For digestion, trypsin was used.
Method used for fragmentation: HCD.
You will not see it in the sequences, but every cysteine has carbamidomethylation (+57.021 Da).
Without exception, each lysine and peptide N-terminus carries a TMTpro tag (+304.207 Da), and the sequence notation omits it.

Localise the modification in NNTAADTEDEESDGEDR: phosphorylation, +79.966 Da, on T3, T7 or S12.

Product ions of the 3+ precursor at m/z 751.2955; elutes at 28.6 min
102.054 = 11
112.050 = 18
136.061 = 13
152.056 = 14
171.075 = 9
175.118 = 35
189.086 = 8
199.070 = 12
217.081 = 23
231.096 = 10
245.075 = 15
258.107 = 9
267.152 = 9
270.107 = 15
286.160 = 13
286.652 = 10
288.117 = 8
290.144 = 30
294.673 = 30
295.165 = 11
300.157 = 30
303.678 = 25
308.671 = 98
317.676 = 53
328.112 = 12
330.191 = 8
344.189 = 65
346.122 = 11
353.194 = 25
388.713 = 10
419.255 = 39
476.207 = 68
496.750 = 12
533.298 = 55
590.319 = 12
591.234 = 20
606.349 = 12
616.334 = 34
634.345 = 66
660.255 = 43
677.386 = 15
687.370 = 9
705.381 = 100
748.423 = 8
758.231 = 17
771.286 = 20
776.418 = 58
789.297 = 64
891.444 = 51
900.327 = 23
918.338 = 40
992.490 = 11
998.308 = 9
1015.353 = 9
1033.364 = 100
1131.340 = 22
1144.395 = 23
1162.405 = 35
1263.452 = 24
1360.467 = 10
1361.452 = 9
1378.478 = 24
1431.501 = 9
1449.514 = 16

Answer: S12 (NNTAADTEDEES(ph)DGEDR). Modification at S12 explains y6 at 758.231, b7 at 992.490 and y9 at 1131.340; modification at T7 does not. A modification at S12 accounts for b3 at 634.345, b4 at 705.381 and b5 at 776.418, whereas one at T3 does not.

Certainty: 0.99
Ions assigned: y9-H3PO4 (1033.364) | b4 (705.381) | y4 (476.207) | b3 (634.345) | y7-H3PO4 (789.297) | b5 (776.418) | b2 (533.298) | b6 (891.444) | y6-H3PO4 (660.255) | y8-H3PO4 (918.338) | b1 (419.255) | y1 (175.118) | y10-H3PO4 (1162.405) | b3-H2O (616.334) | y2 (290.144) | y12-H3PO4 (1378.478) | y11-H3PO4 (1263.452) | int DT (217.081) | y9 (1131.340) | y5 (591.234) | y6 (758.231) | y13-H3PO4 (1449.514) | int ADT-H2O (270.107) | a4 (677.386) | int ED (245.075) | a3 (606.349) | int DT-H2O (199.070) | int DTE-H2O (328.112) | int DTE (346.122) | b7 (992.490) | immonium E (102.054) | int TE (231.096) | b4-H2O (687.370) | y8-H2O (998.308) | int AAD (258.107) | int ADT (288.117) | a5 (748.423) | int DT-CO (189.086)